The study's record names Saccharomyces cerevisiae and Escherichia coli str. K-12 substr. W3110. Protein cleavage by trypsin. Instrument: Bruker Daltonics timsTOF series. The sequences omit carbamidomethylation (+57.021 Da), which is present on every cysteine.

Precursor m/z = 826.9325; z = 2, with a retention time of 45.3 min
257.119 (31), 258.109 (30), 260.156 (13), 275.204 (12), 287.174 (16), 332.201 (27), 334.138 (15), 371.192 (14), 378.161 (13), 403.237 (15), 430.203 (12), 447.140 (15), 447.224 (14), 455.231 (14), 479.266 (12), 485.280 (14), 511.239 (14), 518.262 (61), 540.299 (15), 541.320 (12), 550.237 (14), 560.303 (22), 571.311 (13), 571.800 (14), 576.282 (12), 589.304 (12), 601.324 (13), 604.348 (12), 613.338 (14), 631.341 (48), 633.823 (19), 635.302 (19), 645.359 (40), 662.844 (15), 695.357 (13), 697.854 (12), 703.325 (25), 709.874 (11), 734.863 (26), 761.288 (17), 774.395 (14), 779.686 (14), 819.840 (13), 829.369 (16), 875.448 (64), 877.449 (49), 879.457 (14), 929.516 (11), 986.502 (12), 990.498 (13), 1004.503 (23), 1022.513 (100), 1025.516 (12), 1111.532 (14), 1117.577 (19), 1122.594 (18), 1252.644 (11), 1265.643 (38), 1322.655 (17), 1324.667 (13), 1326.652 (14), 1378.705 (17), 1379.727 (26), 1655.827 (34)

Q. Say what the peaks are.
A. 258.11 [y2-NH3]; 332.20 [b3]; 334.14 [internal-FAD]; 371.19 [y3-NH3]; 403.24 [b4]; 447.22 [internal-LFAD]; 518.26 [b5]; 613.34 [b6-H2O]; 631.34 [b6]; 645.36 [y5]; 734.86 [y12 2+]; 774.40 [y6]; 875.45 [y7]; 879.46 [b8]; 990.50 [b9-H2O]; 1004.50 [y8-H2O]; 1022.51 [y8]; 1117.58 [y9-H2O]; 1265.64 [b11]; 1378.71 [b12]

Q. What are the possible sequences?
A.
  ALFADLFTEKELQQ	secure